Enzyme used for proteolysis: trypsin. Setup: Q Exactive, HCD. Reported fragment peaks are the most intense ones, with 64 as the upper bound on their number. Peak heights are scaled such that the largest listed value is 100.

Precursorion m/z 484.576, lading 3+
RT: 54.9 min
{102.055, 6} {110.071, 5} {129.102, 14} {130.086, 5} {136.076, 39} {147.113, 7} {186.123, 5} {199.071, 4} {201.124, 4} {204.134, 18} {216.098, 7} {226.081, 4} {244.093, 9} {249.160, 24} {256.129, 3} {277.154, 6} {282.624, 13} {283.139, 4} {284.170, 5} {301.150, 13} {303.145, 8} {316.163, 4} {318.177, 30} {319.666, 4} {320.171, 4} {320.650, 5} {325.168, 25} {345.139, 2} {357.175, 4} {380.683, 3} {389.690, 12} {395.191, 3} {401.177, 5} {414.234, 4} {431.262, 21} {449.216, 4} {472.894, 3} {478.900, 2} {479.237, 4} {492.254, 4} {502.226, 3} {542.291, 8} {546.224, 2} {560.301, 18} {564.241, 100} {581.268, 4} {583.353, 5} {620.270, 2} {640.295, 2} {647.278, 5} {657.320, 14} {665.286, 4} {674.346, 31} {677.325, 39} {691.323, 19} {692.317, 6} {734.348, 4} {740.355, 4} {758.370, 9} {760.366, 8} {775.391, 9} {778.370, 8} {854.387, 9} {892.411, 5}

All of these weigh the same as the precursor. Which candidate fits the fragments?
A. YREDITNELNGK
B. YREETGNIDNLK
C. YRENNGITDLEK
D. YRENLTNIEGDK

A

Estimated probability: 99%
Annotation: 147.113 (y1), 204.134 (y2), 318.177 (y3), 431.262 (y4), 560.301 (y5), 674.346 (y6), 775.391 (y7), 320.171 (b2), 449.216 (b3), 564.241 (b4), 282.624 (b4 2+), 677.325 (b5), 778.370 (b6), 389.690 (b6 2+), 892.411 (b7), 129.102 (y1-H2O), 130.086 (y1-NH3), 186.123 (y2-H2O), 301.150 (y3-NH3), 414.234 (y4-NH3), 542.291 (y5-H2O), 657.320 (y6-NH3), 758.370 (y7-NH3), 303.145 (b2-NH3), 546.224 (b4-H2O), 760.366 (b6-H2O), 380.683 (b6-H2O 2+), 502.226 (b8-H2O 2+), 478.900 (p-NH3 3+), 216.098 (internal TN), 226.081 (internal NE-H2O), 244.093 (internal NE), 345.139 (internal TNE), 357.175 (internal NEL), 401.177 (internal RED), 102.055 (immonium E), 136.076 (immonium Y)